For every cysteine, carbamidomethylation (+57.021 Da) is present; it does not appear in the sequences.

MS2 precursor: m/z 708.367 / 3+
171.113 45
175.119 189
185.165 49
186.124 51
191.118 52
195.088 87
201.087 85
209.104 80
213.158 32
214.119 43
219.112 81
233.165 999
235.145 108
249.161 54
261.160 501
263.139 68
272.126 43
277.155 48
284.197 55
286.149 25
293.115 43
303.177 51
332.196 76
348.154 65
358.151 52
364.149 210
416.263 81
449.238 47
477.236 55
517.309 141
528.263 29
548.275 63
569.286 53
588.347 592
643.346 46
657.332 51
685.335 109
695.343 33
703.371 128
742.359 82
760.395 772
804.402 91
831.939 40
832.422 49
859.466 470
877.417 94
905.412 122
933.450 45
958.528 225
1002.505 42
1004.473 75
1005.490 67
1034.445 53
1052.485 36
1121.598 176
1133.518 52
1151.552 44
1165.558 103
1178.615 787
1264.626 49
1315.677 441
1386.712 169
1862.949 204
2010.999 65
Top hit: IFAEYLAHGYVVGDATLQR (99%)
PTMs: none
Molecular formula: C98H147N25O28
Taxon: Verticillium dahliae
Neutral mass: 2122.079 Da
Order not shown by the fragments: I1-F2, Y5-L6
Peak assignments: 175.119 -> y1, 191.118 -> int(FA-28), 195.088 -> int(HG), 201.087 -> int(AE), 209.104 -> int(AH), 219.112 -> int(FA), 233.165 -> a2, 235.145 -> int(YV-28), 249.161 -> int(YL-28), 261.160 -> b2, 263.139 -> int(YV), 272.126 -> int(VGD), 277.155 -> int(YL), 286.149 -> y2-17, 293.115 -> int(EY), 303.177 -> y2, 332.196 -> b3, 348.154 -> int(FAE), 358.151 -> int(HGY), 364.149 -> int(AEY), 416.263 -> y3, 477.236 -> int(AEYL), 517.309 -> y4, 588.347 -> y5, 703.371 -> y6, 760.395 -> y7, 831.939 -> y15^2+, 859.466 -> y8, 958.528 -> y9, 1002.505 -> b9, 1121.598 -> y10, 1165.558 -> b10, 1178.615 -> y11, 1264.626 -> b11, 1315.677 -> y12, 1386.712 -> y13, 1862.949 -> y17

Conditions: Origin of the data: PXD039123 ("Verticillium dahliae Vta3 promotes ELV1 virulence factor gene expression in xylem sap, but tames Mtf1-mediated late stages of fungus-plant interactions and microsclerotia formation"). The sample is from Verticillium dahliae JR2. Experimental condition: strain: JR2; material: mycelium; medium: potato dextrose medium; time: 5 days growth; extract: GFP-Trap pull-down eluate. Digestion: trypsin. Measurements were performed with Q Exactive HF as the instrument. The peak lists were processed by MaxQuant, which moves fragments of known charge to their 1+ m/z.